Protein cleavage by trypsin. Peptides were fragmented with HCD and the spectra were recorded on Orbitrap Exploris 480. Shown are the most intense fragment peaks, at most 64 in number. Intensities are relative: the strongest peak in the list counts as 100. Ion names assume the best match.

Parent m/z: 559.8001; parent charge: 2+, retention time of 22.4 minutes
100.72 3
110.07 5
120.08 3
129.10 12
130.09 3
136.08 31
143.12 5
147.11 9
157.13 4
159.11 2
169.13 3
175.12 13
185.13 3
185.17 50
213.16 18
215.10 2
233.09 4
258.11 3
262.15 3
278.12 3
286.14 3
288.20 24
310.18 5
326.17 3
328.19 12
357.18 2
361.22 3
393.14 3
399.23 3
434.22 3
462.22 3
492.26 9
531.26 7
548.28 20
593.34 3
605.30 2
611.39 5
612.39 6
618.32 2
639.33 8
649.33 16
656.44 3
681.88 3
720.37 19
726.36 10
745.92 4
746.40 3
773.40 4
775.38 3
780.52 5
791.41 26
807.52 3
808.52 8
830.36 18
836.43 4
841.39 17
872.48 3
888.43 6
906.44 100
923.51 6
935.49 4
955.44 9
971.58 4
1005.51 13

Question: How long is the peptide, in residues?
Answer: Number of residues: 10.

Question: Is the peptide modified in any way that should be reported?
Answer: No reportable modification.

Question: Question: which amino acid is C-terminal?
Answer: It is arginine (R).

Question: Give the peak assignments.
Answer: {"175.12": "y1+", "548.28": "y4+", "649.33": "y5+", "720.37": "y6+", "791.41": "y7+", "906.44": "y8+", "1005.51": "y9+", "213.16": "b2+", "328.19": "b3+", "399.23": "b4+", "531.26": "y4-NH3+", "773.40": "y7-H2O+", "888.43": "y8-H2O+", "310.18": "b3-H2O+", "185.17": "a2+", "215.10": "int(VD)", "258.11": "int(DAA)", "286.14": "int(VDA)", "357.18": "int(VDAA)", "120.08": "immonium F"}

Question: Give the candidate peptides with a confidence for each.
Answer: IVDAATPFER
Posterior probability: 99%
Probably mixed in: YNDSFMVSR, charge 2, m/z 559.76; its peaks: y2+ 262.15, b2+ 278.12, y3+ 361.22, b3+ 393.14, y4+ 492.26, y5+ 639.33, y6+ 726.36, y7+ 841.39, y8+ 955.44